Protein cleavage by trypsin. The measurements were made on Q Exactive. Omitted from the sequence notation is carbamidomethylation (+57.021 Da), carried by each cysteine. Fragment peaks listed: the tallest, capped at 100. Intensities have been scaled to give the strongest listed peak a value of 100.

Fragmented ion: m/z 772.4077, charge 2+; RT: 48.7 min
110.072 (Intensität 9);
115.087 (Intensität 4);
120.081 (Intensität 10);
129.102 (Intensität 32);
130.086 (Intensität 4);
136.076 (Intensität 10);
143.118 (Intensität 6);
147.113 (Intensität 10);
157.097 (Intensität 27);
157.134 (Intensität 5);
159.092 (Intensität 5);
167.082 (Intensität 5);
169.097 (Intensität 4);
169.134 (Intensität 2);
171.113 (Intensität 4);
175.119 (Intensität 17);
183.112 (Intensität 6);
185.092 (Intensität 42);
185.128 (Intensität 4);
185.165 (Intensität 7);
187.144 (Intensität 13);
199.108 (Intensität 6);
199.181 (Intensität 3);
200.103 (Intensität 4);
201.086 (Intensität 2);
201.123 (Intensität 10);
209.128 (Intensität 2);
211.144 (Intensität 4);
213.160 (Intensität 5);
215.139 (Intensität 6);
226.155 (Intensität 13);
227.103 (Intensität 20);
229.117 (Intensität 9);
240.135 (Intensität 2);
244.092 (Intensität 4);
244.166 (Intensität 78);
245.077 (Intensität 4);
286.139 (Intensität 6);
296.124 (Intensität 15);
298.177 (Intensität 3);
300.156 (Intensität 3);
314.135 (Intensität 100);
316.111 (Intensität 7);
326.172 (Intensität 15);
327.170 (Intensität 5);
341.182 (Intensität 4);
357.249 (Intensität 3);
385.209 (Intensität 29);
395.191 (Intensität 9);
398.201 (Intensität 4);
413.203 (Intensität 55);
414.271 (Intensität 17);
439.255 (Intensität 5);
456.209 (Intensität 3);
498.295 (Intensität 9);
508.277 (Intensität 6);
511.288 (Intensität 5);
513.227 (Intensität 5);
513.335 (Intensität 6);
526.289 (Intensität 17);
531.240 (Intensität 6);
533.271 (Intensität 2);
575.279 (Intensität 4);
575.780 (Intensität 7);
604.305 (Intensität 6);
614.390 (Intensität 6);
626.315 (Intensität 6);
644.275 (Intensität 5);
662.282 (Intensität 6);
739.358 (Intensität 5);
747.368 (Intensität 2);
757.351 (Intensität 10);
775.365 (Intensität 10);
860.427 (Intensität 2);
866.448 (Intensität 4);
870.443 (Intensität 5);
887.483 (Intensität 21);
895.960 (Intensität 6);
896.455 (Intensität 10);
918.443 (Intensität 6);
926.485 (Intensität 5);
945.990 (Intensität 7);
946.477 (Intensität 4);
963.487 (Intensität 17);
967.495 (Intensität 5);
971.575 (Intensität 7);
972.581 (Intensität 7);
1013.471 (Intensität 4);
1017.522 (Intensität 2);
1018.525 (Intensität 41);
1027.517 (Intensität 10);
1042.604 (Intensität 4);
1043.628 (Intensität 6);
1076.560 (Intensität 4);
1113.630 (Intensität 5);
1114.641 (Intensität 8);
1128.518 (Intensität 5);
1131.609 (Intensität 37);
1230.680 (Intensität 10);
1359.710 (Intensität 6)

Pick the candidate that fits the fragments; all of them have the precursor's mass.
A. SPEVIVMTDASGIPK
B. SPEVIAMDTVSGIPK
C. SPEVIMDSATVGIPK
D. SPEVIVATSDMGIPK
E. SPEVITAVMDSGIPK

C

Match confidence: 0.99
Labelled peaks: 129.102 is y1-H2O; 130.086 is y1-NH3; 143.118 is int(GI-CO); 147.113 is y1; 157.097 is a2; 167.082 is b2-H2O; 171.113 is int(GI); 183.112 is int(TV-H2O); 185.092 is b2; 185.165 is int(VI-CO); 199.108 is int(PE-CO); 201.123 is int(TV); 211.144 is int(IP); 213.160 is int(VI); 226.155 is y2-H2O; 227.103 is int(PE); 229.117 is int(EV); 244.166 is y2; 286.139 is a3; 296.124 is b3-H2O; 314.135 is b3; 326.172 is int(PEV); 357.249 is y3; 385.209 is a4; 395.191 is b4-H2O; 413.203 is b4; 414.271 is y4; 439.255 is int(PEVI); 498.295 is a5; 508.277 is b5-H2O; 513.335 is y5; 526.289 is b5; 614.390 is y6; 887.483 is y9; 1013.471 is b10-H2O; 1018.525 is y10; 1131.609 is y11; 1230.680 is y12; 1359.710 is y13